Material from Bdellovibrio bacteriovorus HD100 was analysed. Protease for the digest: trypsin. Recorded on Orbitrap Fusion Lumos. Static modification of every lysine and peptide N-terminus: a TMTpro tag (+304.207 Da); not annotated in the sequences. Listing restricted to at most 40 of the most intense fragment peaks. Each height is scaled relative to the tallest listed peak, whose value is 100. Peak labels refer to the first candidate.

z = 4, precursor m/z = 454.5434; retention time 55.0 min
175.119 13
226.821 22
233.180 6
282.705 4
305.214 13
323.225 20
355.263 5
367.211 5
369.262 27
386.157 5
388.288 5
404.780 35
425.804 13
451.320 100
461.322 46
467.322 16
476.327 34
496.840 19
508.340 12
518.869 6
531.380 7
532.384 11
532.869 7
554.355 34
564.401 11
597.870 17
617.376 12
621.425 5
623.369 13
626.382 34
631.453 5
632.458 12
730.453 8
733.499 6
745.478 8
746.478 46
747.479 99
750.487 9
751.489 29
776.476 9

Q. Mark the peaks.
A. 451.320 -> y1 +K; 564.401 -> y2 +L; 282.705 -> y2++; 621.425 -> y3 +G; 369.262 -> b1++ +K; 404.780 -> b2++ +A; 461.322 -> b3++ +L; 496.840 -> b4++ +A; 554.355 -> b5++ +D; 597.870 -> b6++ +S; 626.382 -> b7++ +G; 617.376 -> b7-H2O++; 305.214 -> cleaved tag

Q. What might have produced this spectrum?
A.
* KALADSGLK	very high